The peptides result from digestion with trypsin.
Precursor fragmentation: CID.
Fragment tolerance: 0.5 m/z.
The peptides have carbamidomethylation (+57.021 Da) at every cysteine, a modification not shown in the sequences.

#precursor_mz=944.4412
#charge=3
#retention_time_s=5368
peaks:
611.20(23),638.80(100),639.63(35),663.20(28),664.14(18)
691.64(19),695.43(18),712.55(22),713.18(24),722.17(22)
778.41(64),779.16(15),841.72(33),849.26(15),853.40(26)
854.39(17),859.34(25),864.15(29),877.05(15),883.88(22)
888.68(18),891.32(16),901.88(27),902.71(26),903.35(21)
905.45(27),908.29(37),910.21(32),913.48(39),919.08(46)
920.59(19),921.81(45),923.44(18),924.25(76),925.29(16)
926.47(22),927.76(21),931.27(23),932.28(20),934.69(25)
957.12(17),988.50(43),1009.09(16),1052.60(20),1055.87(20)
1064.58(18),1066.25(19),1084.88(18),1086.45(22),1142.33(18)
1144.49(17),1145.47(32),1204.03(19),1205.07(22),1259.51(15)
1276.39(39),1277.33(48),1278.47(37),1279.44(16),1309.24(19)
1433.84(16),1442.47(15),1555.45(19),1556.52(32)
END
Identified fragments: 638.80 -> y11++, 778.41 -> b14++, 919.08 -> b9+, 1276.39 -> y11+, 663.20 -> y6+, 722.17 -> b13++, 1555.45 -> b14+, 1066.25 -> y9+, 1084.88 -> b19++, 695.43 -> y12++, 957.12 -> y16++, 891.32 -> a9+, 1009.09 -> y8+, 1442.47 -> b13+, 849.26 -> y7+
Peptide candidates: {"QLGESFSGIYCSLLPLGCWSADSQR": "very likely"}
Precursor mass error: -1.3 ppm; Matched intensity: 26%; Cleavages seen: 7 of 24; Neutral mass: 2830.302 Da